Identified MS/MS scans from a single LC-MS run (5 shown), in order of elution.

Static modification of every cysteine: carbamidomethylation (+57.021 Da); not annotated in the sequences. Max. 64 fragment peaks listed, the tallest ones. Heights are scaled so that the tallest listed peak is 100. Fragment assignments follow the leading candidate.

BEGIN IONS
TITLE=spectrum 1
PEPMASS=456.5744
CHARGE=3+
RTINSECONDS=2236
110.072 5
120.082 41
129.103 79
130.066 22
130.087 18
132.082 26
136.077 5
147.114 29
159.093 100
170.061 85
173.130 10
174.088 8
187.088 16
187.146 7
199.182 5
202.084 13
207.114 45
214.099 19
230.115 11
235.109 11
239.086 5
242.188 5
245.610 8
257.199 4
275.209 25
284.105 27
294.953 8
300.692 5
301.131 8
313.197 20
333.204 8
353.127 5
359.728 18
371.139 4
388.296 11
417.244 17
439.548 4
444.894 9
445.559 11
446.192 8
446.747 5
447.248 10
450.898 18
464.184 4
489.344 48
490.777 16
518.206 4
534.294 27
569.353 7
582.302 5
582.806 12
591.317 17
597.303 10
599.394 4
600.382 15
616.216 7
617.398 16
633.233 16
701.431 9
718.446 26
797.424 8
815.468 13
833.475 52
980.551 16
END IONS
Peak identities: imm(F) (120.082); y1-H2O (129.103); y1-NH3 (130.087); y1 (147.114); imm(W) (159.093); internal-NS-CO (174.088); internal-NS (202.084); internal-SF-CO (207.114); internal-TQ (230.115); internal-SF (235.109); internal-LK (242.188); y2-H2O (257.199); y2 (275.209); b2-NH3 (284.105); y5-NH3++ (300.692); b2 (301.131); y6++ (359.728); b3-NH3 (371.139); y3 (388.296); y7++ (417.244); internal-DTQT (446.192); p-NH3+++ (450.898); internal-NSFD (464.184); y4 (489.344); y8++ (490.777); b4-NH3 (518.206); y9++ (534.294); y10-H2O++ (582.302); y10-NH3++ (582.806); y10++ (591.317); y5-H2O (599.394); y5-NH3 (600.382); y5 (617.398); b5-NH3 (633.233); y6-NH3 (701.431); y6 (718.446); y7-H2O (815.468); y7 (833.475); y8 (980.551)
Peptide call: WNSFDTQTLKK (confidence 99%)
Mods: none
Precursor mass error: +9.7 ppm
Stretches of unproven order: none

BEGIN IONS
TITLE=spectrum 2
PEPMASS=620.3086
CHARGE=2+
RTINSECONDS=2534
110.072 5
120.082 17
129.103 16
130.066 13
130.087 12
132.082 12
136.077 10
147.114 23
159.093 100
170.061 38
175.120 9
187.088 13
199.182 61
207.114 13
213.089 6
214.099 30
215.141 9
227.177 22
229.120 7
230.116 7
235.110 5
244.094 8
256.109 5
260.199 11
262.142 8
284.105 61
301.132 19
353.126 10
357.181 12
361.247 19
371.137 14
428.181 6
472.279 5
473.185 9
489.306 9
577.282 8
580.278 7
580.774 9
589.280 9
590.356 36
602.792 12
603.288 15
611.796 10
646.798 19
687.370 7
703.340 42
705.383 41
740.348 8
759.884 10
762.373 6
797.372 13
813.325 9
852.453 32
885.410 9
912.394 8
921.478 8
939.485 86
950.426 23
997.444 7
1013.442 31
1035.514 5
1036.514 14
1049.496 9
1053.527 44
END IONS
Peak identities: imm(F) (120.082); y1-H2O (129.103); y1-NH3 (130.087); y1 (147.114); imm(W) (159.093); internal-SF-CO (207.114); internal-TL (215.141); internal-TQ (230.116); internal-SF (235.110); y2 (260.199); b2-NH3 (284.105); b2 (301.132); y3 (361.247); b3-NH3 (371.137); y4-NH3 (472.279); y4 (489.306); y5 (590.356); p-NH3++ (611.796); y6-H2O (687.370); y6 (705.383); y7 (852.453); y8-H2O (921.478); y8 (939.485); y9-H2O (1035.514); y9 (1053.527)
Peptide call: WNSFDTQTLK (confidence 99%)
Mods: none
Precursor mass error: +7.7 ppm
Stretches of unproven order: none

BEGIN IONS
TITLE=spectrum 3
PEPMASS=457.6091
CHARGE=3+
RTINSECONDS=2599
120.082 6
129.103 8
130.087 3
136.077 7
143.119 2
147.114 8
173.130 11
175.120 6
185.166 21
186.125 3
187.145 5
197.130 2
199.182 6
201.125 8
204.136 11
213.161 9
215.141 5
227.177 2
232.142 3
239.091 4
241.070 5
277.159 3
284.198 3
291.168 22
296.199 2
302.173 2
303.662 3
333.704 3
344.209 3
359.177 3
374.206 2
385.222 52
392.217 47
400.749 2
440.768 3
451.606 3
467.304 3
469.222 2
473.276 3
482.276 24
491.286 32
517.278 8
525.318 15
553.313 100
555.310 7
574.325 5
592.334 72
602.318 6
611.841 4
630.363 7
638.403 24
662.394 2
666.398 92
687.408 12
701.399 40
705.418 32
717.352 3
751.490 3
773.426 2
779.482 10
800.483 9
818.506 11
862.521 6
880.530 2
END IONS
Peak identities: y1-H2O (129.103); y1-NH3 (130.087); y1 (147.114); internal-TV-CO (173.130); y2-H2O (186.125); internal-LT-CO (187.145); internal-LT-H2O (197.130); internal-LL-CO (199.182); internal-TV (201.125); y2 (204.136); internal-LT (215.141); internal-LL (227.177); b5++ (277.159); y3 (291.168); internal-TVT (302.173); b6++ (333.704); y7-H2O++ (344.209); y4-H2O (374.206); b3 (385.222); y4 (392.217); y8-H2O++ (400.749); b8++ (440.768); p-H2O+++ (451.606); y5-H2O (473.276); b4 (482.276); y5 (491.286); a5 (525.318); b5 (553.313); y6-H2O (574.325); y6 (592.334); a6 (638.403); b6 (666.398); y7-H2O (687.408); y7 (705.418); a7 (751.490); b7 (779.482); y8 (818.506); b8-H2O (862.521); b8 (880.530)
Peptide call: RIDPALLTVTSGK (confidence 99%)
Mods: none
Precursor mass error: +9.1 ppm
Stretches of unproven order: R1-D3

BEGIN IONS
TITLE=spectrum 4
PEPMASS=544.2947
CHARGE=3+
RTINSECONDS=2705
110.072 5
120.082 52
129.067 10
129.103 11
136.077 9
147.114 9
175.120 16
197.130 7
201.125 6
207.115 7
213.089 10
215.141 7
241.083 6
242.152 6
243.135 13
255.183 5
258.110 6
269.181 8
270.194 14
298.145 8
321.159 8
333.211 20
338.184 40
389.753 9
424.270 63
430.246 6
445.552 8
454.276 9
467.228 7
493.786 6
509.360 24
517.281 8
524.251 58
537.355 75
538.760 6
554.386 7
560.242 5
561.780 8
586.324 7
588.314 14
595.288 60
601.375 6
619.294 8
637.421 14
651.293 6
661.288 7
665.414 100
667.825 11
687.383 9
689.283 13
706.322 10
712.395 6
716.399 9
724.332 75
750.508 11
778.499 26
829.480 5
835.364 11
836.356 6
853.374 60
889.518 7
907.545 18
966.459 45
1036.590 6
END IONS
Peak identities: internal-AG (129.067); imm(Y) (136.077); y1 (175.120); internal-LE-CO (215.141); internal-IQ (242.152); internal-LE (243.135); internal-EAG (258.110); b5++ (269.181); b2 (270.194); y5++ (298.145); y2-NH3 (321.159); b6++ (333.211); y2 (338.184); b7++ (389.753); b4 (424.270); b8++ (454.276); y3 (467.228); a5 (509.360); y4 (524.251); b5 (537.355); y9-H2O++ (538.760); y5 (595.288); a6 (637.421); b6 (665.414); y6-H2O (706.322); y6 (724.332); a7 (750.508); b7 (778.499); y7-H2O (835.364); y7-NH3 (836.356); y7 (853.374); b8 (907.545); y8 (966.459); b9 (1036.590)
Peptide call: RLPGIQLEEAGEYR (confidence 99%)
Mods: none
Precursor mass error: +9.1 ppm
Stretches of unproven order: R1-L2, P3-G4

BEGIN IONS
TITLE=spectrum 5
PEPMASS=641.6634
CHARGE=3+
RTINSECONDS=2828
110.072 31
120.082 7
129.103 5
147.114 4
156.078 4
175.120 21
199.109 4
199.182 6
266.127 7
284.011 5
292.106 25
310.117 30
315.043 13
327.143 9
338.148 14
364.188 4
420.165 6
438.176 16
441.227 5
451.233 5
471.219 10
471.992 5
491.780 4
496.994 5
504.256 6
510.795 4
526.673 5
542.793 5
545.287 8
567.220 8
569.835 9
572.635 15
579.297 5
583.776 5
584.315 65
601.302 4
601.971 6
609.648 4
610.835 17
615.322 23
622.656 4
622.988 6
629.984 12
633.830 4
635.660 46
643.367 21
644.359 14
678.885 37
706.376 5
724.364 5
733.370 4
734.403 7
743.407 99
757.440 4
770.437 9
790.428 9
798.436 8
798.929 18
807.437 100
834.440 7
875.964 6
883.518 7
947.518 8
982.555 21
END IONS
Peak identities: imm(H) (110.072); imm(F) (120.082); y1 (175.120); internal-HQ (266.127); b3-H2O (292.106); b3 (310.117); b4-H2O (420.165); b4 (438.176); y3-NH3 (441.227); b8++ (471.219); y9++ (491.780); y4 (545.287); b5 (567.220); y10++ (569.835); b11++ (583.776); y15+++ (584.315); y16+++ (622.656); y16+++ iso1 (622.988); p-H2O+++ (635.660); y11++ (643.367); y5 (644.359); y12++ (678.885); b14-H2O++ (724.364); b14++ (733.370); y13-H2O++ (734.403); y13++ (743.407); y6 (757.440); y14-H2O++ (798.436); y14-NH3++ (798.929); y14++ (807.437); y15++ (875.964); y9 (982.555)
Peptide call: GDHQEAFRPGAIVSPWR (confidence 99%)
Mods: none
Precursor mass error: +7.1 ppm
Stretches of unproven order: P9-A11, P15-W16

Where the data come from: Sampled organism(s): Homo sapiens. The technique used to fragment the peptides was HCD.